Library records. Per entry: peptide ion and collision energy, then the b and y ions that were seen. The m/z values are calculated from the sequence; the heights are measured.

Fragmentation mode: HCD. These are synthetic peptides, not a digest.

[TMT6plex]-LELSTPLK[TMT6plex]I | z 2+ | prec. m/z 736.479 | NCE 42
343.254 519 b(1)
472.297 999 b(2)
489.360 370 y(2)
585.381 380 b(3)
602.444 70 y(3)
670.931 100 b(8)++
672.413 450 b(4)
699.497 809 y(4)
773.461 320 b(5)
800.544 130 y(5)
887.576 190 y(6)
983.597 80 b(7)
1000.660 110 y(7)
1129.703 80 y(8)

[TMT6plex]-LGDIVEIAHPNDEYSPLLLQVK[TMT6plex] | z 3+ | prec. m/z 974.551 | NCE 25
343.254 77 b(1)
376.276 400 y(1)
400.276 15 b(2)
475.344 215 y(2)
515.303 230 b(3)
520.357 108 y(7)++
563.873 31 y(8)++
589.343 753 b(9)++
603.403 338 y(3)
628.387 46 b(4)
637.869 46 b(10)++
694.890 138 b(11)++
716.487 338 y(4)
727.455 77 b(5)
752.404 507 b(12)++
816.925 430 b(13)++
829.571 169 y(5)
856.498 215 b(6)
872.988 999 y(13)++
898.457 569 b(14)++
941.517 323 y(14)++
941.973 999 b(15)++
977.036 46 y(15)++
990.499 31 b(16)++
1033.578 169 y(16)++
1039.708 692 y(7)
1040.619 676 b(8)
1047.041 307 b(17)++
1098.099 31 y(17)++
1103.583 446 b(18)++
1126.740 353 y(8)
1160.125 261 b(19)++
1177.678 553 b(9)
1204.175 323 y(19)++
1224.155 230 b(20)++
1273.689 230 b(21)++
1289.803 200 y(9)
1290.200 77 y(21)++
1418.846 184 y(10)
1533.873 61 y(11)
1744.968 292 y(13)

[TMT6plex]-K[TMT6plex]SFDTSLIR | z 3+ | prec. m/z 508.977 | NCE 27
175.119 460 y(1)
288.203 20 y(2)
294.218 130 b(1)++
337.734 90 b(2)++
411.268 70 b(3)++
468.781 999 b(4)++
488.319 50 y(4)
519.305 80 b(5)++
562.821 380 b(6)++
589.367 470 y(5)
619.363 859 b(7)++
675.905 480 b(8)++
704.394 70 y(6)
851.462 20 y(7)
938.494 40 y(8)

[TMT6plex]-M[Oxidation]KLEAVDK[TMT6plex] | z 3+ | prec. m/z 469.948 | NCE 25
253.154 90 b(2)++
295.689 100 y(3)++
309.696 629 b(3)++
331.208 30 y(4)++
374.217 400 b(4)++
376.276 290 y(1)
409.736 470 b(5)++
452.271 20 y(6)++
459.270 110 b(6)++
491.303 999 y(2)
505.301 519 b(2)
516.784 30 b(7)++
590.371 619 y(3)
618.385 90 b(3)
661.408 679 y(4)
747.427 90 b(4)
790.451 250 y(5)
818.464 100 b(5)
903.535 30 y(6)

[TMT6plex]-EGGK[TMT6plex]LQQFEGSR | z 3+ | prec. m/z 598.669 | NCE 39
175.119 669 y(1)
262.151 70 y(2)
319.172 999 y(3)
359.213 400 b(1)
415.760 480 b(4)++
448.215 130 y(4)
472.302 549 b(5)++
473.256 60 b(3)
536.332 839 b(6)++
595.283 200 y(5)
600.361 919 b(7)++
661.375 40 y(9)++
673.895 330 b(8)++
689.886 80 y(10)++
718.396 579 y(11)++
723.342 180 y(6)
738.417 410 b(9)++
766.927 210 b(10)++
810.443 430 b(11)++
851.401 160 y(7)
964.485 120 y(8)

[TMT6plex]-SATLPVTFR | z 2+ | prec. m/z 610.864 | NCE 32
175.119 430 y(1)
317.202 140 b(1)
322.187 60 y(2)
388.239 90 b(2)
423.235 30 y(3)
489.287 240 b(3)
602.371 999 b(4)
619.356 260 y(5)
699.424 50 b(5)
732.440 110 y(6)
798.492 370 b(6)
833.488 170 y(7)
899.540 260 b(7)
904.525 240 y(8)
1046.608 150 b(8)

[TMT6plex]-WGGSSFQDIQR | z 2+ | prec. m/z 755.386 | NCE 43
175.119 869 y(1)
303.178 140 y(2)
416.262 999 y(3)
473.271 80 b(2)
530.292 120 b(3)
531.289 100 y(4)
617.324 200 b(4)
659.347 40 y(5)
704.357 350 b(5)
806.416 50 y(6)
851.425 140 b(6)
893.448 40 y(7)
979.484 40 b(7)
980.480 50 y(8)
1037.501 50 y(9)
1094.510 410 b(8)
1335.653 50 b(10)

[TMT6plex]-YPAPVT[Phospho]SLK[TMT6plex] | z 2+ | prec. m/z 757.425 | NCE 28
376.276 220 y(1)
393.234 999 b(1)
477.267 50 y(6)++
489.360 70 y(2)
490.286 40 b(2)
561.323 340 b(3)
576.392 290 y(3)
953.527 60 y(6)
1121.617 150 y(8)
1138.575 20 b(8)

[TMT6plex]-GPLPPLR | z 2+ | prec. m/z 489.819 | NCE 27
175.119 999 y(1)
287.192 230 b(1)
298.200 70 y(5)++
346.726 50 y(6)++
385.256 30 y(3)
482.309 230 y(4)
497.328 989 b(3)
594.381 60 b(4)
595.393 30 y(5)
692.445 210 y(6)
804.518 440 b(6)

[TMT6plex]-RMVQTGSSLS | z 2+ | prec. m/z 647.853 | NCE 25
219.134 60 y(2)
306.166 10 y(3)
386.271 20 b(1)
423.247 40 b(5)++
451.758 20 b(6)++
495.274 70 b(7)++
538.790 420 b(8)++
551.267 20 y(6)
595.332 999 b(9)++
616.380 30 b(3)
679.326 20 y(7)
744.439 30 b(4)
845.486 20 b(5)
902.508 20 b(6)
989.540 40 b(7)
1076.572 50 b(8)

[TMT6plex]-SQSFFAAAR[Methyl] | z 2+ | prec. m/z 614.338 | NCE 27
189.135 999 y(1)
260.172 60 y(2)
317.202 280 b(1)
331.209 70 y(3)
402.246 30 y(4)
445.261 210 b(2)
532.293 130 b(3)
549.314 120 y(5)
679.361 260 b(4)
696.383 130 y(6)
783.415 210 y(7)
826.430 190 b(5)
897.467 210 b(6)
911.473 220 y(8)
968.504 340 b(7)
1039.541 639 b(8)

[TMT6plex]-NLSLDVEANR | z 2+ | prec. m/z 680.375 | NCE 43
175.119 729 y(1)
289.162 100 y(2)
344.213 769 b(1)
352.172 20 y(6)++
360.199 539 y(3)
457.297 310 b(2)
489.242 100 y(4)
544.329 430 b(3)
588.310 859 y(5)
657.413 120 b(4)
703.337 80 y(6)
772.440 999 b(5)
816.421 60 y(7)
871.509 140 b(6)
903.453 110 y(8)
1000.551 100 b(7)
1016.537 70 y(9)
1071.588 30 b(8)